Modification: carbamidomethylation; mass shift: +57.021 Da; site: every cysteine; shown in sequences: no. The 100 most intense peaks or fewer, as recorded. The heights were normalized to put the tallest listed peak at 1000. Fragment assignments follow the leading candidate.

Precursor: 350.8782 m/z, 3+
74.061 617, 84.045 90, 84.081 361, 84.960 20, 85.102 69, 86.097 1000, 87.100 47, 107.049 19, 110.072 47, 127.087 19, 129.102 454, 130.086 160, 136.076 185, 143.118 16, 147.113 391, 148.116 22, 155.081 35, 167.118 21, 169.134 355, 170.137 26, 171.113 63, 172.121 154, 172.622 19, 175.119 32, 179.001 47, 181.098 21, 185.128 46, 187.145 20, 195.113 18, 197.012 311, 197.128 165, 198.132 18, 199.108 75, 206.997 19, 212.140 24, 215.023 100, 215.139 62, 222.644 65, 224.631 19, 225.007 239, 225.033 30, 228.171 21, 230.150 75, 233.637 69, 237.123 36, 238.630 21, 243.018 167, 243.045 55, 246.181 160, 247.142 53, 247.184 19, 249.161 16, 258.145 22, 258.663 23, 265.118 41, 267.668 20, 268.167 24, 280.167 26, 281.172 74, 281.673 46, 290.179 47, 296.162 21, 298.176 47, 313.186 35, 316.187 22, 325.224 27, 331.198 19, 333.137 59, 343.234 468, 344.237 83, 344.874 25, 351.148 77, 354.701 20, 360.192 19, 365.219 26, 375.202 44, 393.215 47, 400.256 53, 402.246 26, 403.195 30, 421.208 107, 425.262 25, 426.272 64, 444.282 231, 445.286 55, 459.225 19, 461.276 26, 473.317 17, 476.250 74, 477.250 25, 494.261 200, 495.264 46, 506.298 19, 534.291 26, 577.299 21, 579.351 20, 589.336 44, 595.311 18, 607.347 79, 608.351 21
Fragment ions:
74.061,y1²⁺
84.081,immonium K-NH3
86.097,immonium L/I
87.100,immonium L/I 13C
129.102,y1-H2O
130.086,y1-NH3
136.076,immonium Y
147.113,y1
148.116,y1 13C
169.134,int PV-CO
170.137,int PV-CO 13C
171.113,int TP-CO
172.121,y3²⁺
172.622,y3²⁺ 13C
181.098,int TP-H2O
187.145,int TI-CO
197.128,int PV
198.132,int PV 13C
199.108,int TP
212.140,b2-H2O
215.139,int TI
222.644,y4²⁺
228.171,y2-H2O
230.150,b2
237.123,int YT-CO
238.630,b4-H2O²⁺
246.181,y2
247.184,y2 13C
265.118,int YT
280.167,int TPV-H2O
298.176,int TPV
316.187,int TIT
325.224,y3-H2O
343.234,y3
344.237,y3 13C
344.874,precursor-H2O³⁺
354.701,b6²⁺
365.219,a3
375.202,b3-H2O
393.215,b3
426.272,y4-H2O
444.282,y4
445.286,y4 13C
476.250,b4-H2O
477.250,b4-H2O 13C
494.261,b4
495.264,b4 13C
506.298,int KYTI
579.351,a5
589.336,b5-H2O
607.347,b5
608.351,b5 13C
Peptide call: TKYTITPVK
Match confidence: very strong, 99%
Other candidates: none
Molecular formula: C49H83N11O14; Error: +0.6 ppm; Explained intensity: 73%; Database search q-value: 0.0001; Measured neutral mass: 1049.613 Da

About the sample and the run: Organisms in this study: Homo sapiens and Mus musculus. Proteins were cut into peptides with trypsin. The instrument used was Q Exactive.